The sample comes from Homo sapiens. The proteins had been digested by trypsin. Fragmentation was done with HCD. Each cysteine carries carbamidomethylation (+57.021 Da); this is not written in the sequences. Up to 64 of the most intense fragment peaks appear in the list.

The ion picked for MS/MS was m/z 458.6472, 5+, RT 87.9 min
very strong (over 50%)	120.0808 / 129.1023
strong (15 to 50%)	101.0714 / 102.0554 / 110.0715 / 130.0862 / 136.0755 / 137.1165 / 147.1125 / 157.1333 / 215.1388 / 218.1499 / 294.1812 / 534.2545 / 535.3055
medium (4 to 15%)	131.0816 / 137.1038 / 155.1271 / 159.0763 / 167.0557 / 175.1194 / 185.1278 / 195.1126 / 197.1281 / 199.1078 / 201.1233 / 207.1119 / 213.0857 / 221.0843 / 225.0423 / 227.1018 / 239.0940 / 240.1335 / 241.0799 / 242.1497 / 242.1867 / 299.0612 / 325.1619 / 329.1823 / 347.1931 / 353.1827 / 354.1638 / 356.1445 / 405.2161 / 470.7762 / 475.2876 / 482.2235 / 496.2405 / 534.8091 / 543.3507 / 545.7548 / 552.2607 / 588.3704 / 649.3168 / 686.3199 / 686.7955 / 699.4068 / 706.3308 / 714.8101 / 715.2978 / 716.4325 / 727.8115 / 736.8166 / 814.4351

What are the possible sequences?
ALKDEEKM(ox)ELQEIQLKEAK
Assignment confidence: 0.99

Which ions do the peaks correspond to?
147.1125  y(1)
218.1499  y(2)
347.1931  y(3)
475.2876  y(4)
588.3704  y(5)
716.4325  y(6)
535.3055  y(13)+++
185.1278  b(2)
814.4351  b(7)
545.7548  b(9)++
129.1023  y(1)-H2O
130.0862  y(1)-NH3
201.1233  y(2)-NH3
329.1823  y(3)-H2O
699.4068  y(6)-NH3
470.7762  y(8)-H2O++
534.8091  y(9)-H2O++
157.1333  a(2)
101.0714  imm Q
102.0554  imm E